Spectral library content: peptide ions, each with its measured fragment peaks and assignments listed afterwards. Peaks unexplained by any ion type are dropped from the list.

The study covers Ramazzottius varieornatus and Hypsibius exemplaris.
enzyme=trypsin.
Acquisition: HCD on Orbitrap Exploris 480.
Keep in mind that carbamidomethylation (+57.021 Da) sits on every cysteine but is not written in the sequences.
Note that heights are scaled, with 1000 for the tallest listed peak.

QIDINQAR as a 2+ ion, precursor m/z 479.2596
m/z: 101.071 Int.: 87 a1
m/z: 175.119 Int.: 157 y1
m/z: 214.155 Int.: 396 a2
m/z: 224.140 Int.: 99 b2-H2O
m/z: 225.124 Int.: 91 b2-NH3
m/z: 246.157 Int.: 113 y2
m/z: 339.168 Int.: 116 b3-H2O
m/z: 340.154 Int.: 89 b3-NH3
m/z: 374.214 Int.: 122 y3
m/z: 470.254 Int.: 763 b4
m/z: 471.230 Int.: 121 y4-NH3
m/z: 488.257 Int.: 609 y4
m/z: 601.343 Int.: 305 y5
m/z: 716.369 Int.: 1000 y6
m/z: 829.451 Int.: 103 y7
Probability: 0.99

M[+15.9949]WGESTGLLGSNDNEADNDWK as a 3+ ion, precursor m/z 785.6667
m/z: 230.077 Int.: 244 internal ND
m/z: 306.126 Int.: 617 a2
m/z: 333.193 Int.: 917 y2
m/z: 562.267 Int.: 498 y4
m/z: 677.297 Int.: 556 y5
m/z: 747.289 Int.: 287 b7-H2O
m/z: 748.322 Int.: 1000 y6
m/z: 765.287 Int.: 675 b7
m/z: 860.369 Int.: 265 b8-H2O
m/z: 877.384 Int.: 522 y7
m/z: 878.385 Int.: 988 b8
m/z: 991.413 Int.: 667 y8
m/z: 1106.441 Int.: 537 y9
m/z: 1220.483 Int.: 297 y10
m/z: 1347.520 Int.: 266 y12-NH3
m/z: 1364.549 Int.: 873 y12
Probability: 0.95
Alternatives: MW[+15.9949]GESTGLLGSNDNEADNDWK: 0.05

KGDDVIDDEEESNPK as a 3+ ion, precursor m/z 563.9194
m/z: 203.067 Int.: 128 internal DD-CO
m/z: 217.081 Int.: 122 internal ES
m/z: 226.156 Int.: 155 y2-H2O
m/z: 231.062 Int.: 161 internal DD
m/z: 241.082 Int.: 198 internal EE-H2O
m/z: 244.166 Int.: 791 y2
m/z: 245.077 Int.: 146 internal DE
m/z: 259.094 Int.: 75 internal EE
m/z: 301.150 Int.: 96 b3
m/z: 358.209 Int.: 153 y3
m/z: 398.169 Int.: 120 b4-H2O
m/z: 416.179 Int.: 219 b4
m/z: 445.243 Int.: 358 y4
m/z: 487.251 Int.: 143 a5
m/z: 497.241 Int.: 85 b5-H2O
m/z: 515.247 Int.: 1000 b5
m/z: 574.285 Int.: 576 y5
m/z: 628.331 Int.: 439 b6
m/z: 685.315 Int.: 169 y6-H2O
m/z: 703.327 Int.: 745 y6
m/z: 743.364 Int.: 307 b7
m/z: 814.364 Int.: 124 y7-H2O
m/z: 832.369 Int.: 161 y7
m/z: 858.386 Int.: 553 b8
m/z: 947.396 Int.: 146 y8
m/z: 969.425 Int.: 86 b9-H2O
m/z: 987.428 Int.: 266 b9
m/z: 1044.410 Int.: 70 y9-H2O
m/z: 1062.432 Int.: 333 y9
m/z: 1116.466 Int.: 102 b10
Probability: 0.99

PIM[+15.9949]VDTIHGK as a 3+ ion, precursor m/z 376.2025
m/z: 129.103 Int.: 210 y1-H2O
m/z: 130.086 Int.: 82 y1-NH3
m/z: 147.113 Int.: 101 y1
m/z: 171.100 Int.: 224 y3^2
m/z: 183.150 Int.: 872 a2
m/z: 186.124 Int.: 103 y2-H2O
m/z: 195.088 Int.: 324 internal HG
m/z: 204.134 Int.: 501 y2
m/z: 211.144 Int.: 274 b2
m/z: 219.117 Int.: 223 internal M[+15.9949]V-CO
m/z: 247.111 Int.: 85 internal M[+15.9949]V
m/z: 251.150 Int.: 88 internal IH
m/z: 261.126 Int.: 134 internal IM[+15.9949]
m/z: 323.180 Int.: 142 y3-H2O
m/z: 341.194 Int.: 1000 y3
m/z: 354.870 Int.: 90 precursor-CH4SO^3
m/z: 358.180 Int.: 421 b3
m/z: 362.139 Int.: 111 internal M[+15.9949]VD
m/z: 454.277 Int.: 153 y4
m/z: 457.246 Int.: 142 b4
m/z: 555.325 Int.: 182 y5
m/z: 572.274 Int.: 199 b5
m/z: 652.342 Int.: 103 y6-H2O
m/z: 655.313 Int.: 107 b6-H2O
m/z: 670.353 Int.: 478 y6
m/z: 769.422 Int.: 258 y7
m/z: 852.462 Int.: 136 y8-CH4SO
Probability: 0.99

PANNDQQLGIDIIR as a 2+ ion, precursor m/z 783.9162
m/z: 175.119 Int.: 319 y1
m/z: 283.139 Int.: 387 b3
m/z: 401.289 Int.: 558 y3
m/z: 686.424 Int.: 1000 y6
m/z: 726.876 Int.: 293 y13-NH3^2
m/z: 799.509 Int.: 639 y7
m/z: 927.562 Int.: 774 y8
m/z: 1055.620 Int.: 737 y9
m/z: 1284.685 Int.: 336 y11
m/z: 1398.746 Int.: 511 y12
Probability: 0.99